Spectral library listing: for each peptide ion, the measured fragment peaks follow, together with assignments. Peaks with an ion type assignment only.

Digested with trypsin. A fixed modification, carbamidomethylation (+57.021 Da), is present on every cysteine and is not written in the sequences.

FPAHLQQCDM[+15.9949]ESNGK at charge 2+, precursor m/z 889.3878
  880.380 (100) precursor-H2O^2
  731.808 (59) y12^2
  1325.521 (53) y11
  453.219 (49) b4
  204.132 (47) y2
  566.300 (47) b5
  129.101 (46) y1-H2O
  1212.438 (36) y10
  1097.471 (35) b9
  694.357 (33) b6
  815.834 (30) y14^2
  1261.538 (30) y11-CH4SO
Assignment confidence: very strong, 99%

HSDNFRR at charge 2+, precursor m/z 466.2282
  110.072 (100) imm. H
  457.718 (63) precursor-NH3^2
  457.223 (59) precursor-H2O^2
  175.119 (55) y1
  296.670 (23) y4^2
  225.098 (20) b2
  340.125 (16) b3
  592.332 (12) y4
  112.087 (12) imm. R-NH3
  757.340 (9) b6
  157.108 (8) y1-H2O
  777.367 (7) y6-NH3
  397.698 (7) y6^2
  690.335 (6) y5-NH3
  197.103 (5) a2
  575.304 (5) y4-NH3
  794.390 (4) y6
  707.365 (2) y5
  601.240 (2) b5
Assignment confidence: very strong, 98%

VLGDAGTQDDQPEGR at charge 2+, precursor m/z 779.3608
  458.235 (100) y4
  185.165 (97) a2
  1102.478 (87) y10
  1345.559 (74) y13
  213.160 (47) b2
  1173.506 (40) y11
  816.342 (40) y7
  586.292 (37) y5
  944.401 (36) y8
  232.139 (34) y2
  175.118 (31) y1
  1045.447 (28) y9
  701.318 (15) y6
  286.138 (15) internal LGD
  729.829 (12) y14^2
  664.280 (10) y13-H2O^2
  357.174 (10) internal LGDA
  385.208 (10) b4
  927.367 (9) y8-NH3
  1288.553 (9) y12
  569.269 (8) y5-NH3
  244.093 (7) internal QD
  270.181 (7) b3
  673.276 (7) y13^2
Assignment confidence: very strong, 99%

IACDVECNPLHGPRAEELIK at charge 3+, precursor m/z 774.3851
  881.949 (100) y15^2
  988.995 (88) y17^2
  1069.012 (72) y18^2
  817.428 (57) y14^2
  931.481 (55) y16^2
  713.011 (47) y18^3
  1104.535 (45) y19^2
  276.064 (43) internal CD
  680.389 (38) y12^2
  185.128 (36) b2
  736.691 (30) y19^3
  1031.481 (26) b18^2
  1012.581 (25) y9
  737.416 (25) y13^2
  460.186 (23) b4
  345.159 (23) b3
  872.947 (23) y15-H2O^2
  347.099 (23) internal ACD
  506.795 (21) y9^2
  375.131 (20) internal CDV
Assignment confidence: very strong, 99%